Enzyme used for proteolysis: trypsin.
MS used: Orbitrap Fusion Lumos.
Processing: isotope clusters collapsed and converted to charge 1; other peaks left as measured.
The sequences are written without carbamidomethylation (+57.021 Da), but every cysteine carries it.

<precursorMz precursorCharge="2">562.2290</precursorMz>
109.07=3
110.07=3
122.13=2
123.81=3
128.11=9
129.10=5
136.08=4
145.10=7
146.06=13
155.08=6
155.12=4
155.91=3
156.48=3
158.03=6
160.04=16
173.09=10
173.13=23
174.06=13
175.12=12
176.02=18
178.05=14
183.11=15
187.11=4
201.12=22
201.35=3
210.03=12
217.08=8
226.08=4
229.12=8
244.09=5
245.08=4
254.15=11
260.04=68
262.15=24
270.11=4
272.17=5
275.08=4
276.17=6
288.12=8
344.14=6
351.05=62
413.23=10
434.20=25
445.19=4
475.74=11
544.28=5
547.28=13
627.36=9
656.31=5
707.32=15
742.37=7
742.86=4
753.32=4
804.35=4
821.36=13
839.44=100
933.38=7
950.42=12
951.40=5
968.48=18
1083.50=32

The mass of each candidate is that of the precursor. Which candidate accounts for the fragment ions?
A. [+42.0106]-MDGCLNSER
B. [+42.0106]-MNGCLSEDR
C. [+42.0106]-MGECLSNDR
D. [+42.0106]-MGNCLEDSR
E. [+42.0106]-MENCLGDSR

Selected: E, [+42.0106]-MENCLGDSR. Totals of matched b and y ions: 3 for A, 3 for B, 3 for C, 4 for D and 8 for E.

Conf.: 99%
Peaks accounted for: a1 (146.06); b1 (174.06); y1 (175.12); y2 (262.15); y4 (434.20); y5 (547.28); y6 (707.32); y7 (821.36); y8-NH3 (933.38); y8 (950.42)